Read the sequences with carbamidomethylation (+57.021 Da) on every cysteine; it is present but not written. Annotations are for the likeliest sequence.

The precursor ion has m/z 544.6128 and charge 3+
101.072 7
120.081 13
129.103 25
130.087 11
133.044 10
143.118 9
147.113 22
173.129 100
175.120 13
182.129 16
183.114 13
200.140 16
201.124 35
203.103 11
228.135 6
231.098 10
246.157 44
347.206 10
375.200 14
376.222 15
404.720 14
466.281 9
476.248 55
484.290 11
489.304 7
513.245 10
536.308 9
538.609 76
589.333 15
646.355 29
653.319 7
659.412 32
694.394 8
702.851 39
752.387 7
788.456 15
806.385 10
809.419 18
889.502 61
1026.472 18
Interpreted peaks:
175.120  y1 +R
246.157  y2 +A
375.200  y3 +E
476.248  y4 +T
589.333  y5 +L
646.355  y6 +G
806.385  y7 +C
653.319  y11(2+)
702.851  y12(2+) +V
752.387  y13(2+) +V
228.135  b2 +QV
466.281  b4-NH3
694.394  b6-NH3
347.206  b6-H2O(2+)
809.419  b7-NH3
404.720  b7-H2O(2+)
1026.472  b9-NH3
513.245  b9-H2O(2+)
101.072  a1
200.140  a2
538.609  prec-H2O(3+)
203.103  internal TE-CO
231.098  internal TE
484.290  internal VRLD
133.044  Imm-C(cam)
Match: QVVRLDDCGLTEAR
Certainty: 99%
Next best: none found
Calculated monoisotopic mass: 1630.8097 Da
Explained intensity: 55%
Observed mass: 1630.817 Da
Stretches of unproven order: R4-D7

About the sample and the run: In terms of species, the sample is from Homo sapiens. Conditions of this sample: material: colorectal tissue, microdissected cells (FFPE); clinical group: cancer. Fragmentation was done with HCD.